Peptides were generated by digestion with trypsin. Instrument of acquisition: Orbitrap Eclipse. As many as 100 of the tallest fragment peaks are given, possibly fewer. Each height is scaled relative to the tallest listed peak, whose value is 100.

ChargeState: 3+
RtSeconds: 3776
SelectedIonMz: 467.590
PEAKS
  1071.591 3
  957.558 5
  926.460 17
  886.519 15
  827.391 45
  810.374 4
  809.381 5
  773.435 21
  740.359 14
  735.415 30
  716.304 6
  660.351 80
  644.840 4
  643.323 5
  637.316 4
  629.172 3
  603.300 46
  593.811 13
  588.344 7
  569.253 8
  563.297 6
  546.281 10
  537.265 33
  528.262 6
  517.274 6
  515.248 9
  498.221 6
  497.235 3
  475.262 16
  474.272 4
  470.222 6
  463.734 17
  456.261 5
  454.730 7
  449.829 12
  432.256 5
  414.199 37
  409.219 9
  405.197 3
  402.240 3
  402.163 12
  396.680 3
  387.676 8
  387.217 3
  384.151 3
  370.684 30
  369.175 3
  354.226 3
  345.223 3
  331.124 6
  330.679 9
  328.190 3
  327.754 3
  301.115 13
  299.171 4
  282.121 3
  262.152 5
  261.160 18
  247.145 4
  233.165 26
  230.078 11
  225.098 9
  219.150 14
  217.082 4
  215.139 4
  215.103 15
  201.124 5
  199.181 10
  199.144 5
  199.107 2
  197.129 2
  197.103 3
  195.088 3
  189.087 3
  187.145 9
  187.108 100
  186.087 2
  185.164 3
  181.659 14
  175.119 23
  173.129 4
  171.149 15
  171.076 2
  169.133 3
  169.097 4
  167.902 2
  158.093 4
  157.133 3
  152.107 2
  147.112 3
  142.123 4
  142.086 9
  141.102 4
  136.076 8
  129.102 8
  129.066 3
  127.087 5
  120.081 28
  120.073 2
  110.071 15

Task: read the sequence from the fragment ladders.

Precursor at m/z 467.590 and 3+, hence neutral mass 1399.748 Da.

y ladder as read from the C-terminus, with water plus a proton (19.018) as the base:
y1 175.119: +156.101 = R
y3 432.256: +257.137 = a gap, perhaps E + K, or R + T
y4 563.297: +131.041 = M
y5 660.351: +97.054 = P
y6 773.435: +113.084 = L/I
y7 886.519: +113.084 = L/I
y8 957.558: +71.039 = A
y9 1071.591: +114.033 = N
Subtracting the last y ion from MH+: 329.16 = an open gap

The b-ion series, read from the N-terminus, with a start of 1.007 (one proton):
b2 215.139: +214.132 = a gap, perhaps L/I + T
b(n) 515.248: +300.109 = a gap, perhaps H + Y, or N + W

Given the precursor mass, the b ion at 215.139 and the y ion at 1071.591 break bonds that are 115.03 apart: D

The steps fix <gap 214.132>DNALLPM<gap 257.137>R, where a mass stands for residues that they leave open. L = Leu or Ile.

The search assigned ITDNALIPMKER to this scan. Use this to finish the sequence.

- IT: calculated 214.132, observed 214.132
- KE: calculated 257.138, observed 257.137
Total: 1399.749 Da calculated, 1399.748 Da from the precursor.

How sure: 99%
Peak identities: 158.093 y1-NH3; 175.119 y1; 187.145 a2; 197.129 b2-H2O; 215.139 b2; 299.171 internal NAL; 301.115 internal DNA; 330.679 y5^2; 331.124 internal TDN; 387.217 y6^2; 402.163 internal TDNA; 414.199 internal DNAL; 432.256 y3; 497.235 b5-H2O; 498.221 b5-NH3; 515.248 b5; 563.297 y4; 593.811 y10^2; 643.323 y5-NH3; 660.351 y5; 773.435 y6; 886.519 y7; 957.558 y8; 1071.591 y9
Probable co-eluting peptide: DVLFVSHGHFSR (3+, m/z 467.57): 215.103 b2; 262.152 y2; 409.219 y3; 546.281 y4; 603.300 y5; 740.359 y6; 827.391 y7; 926.460 y8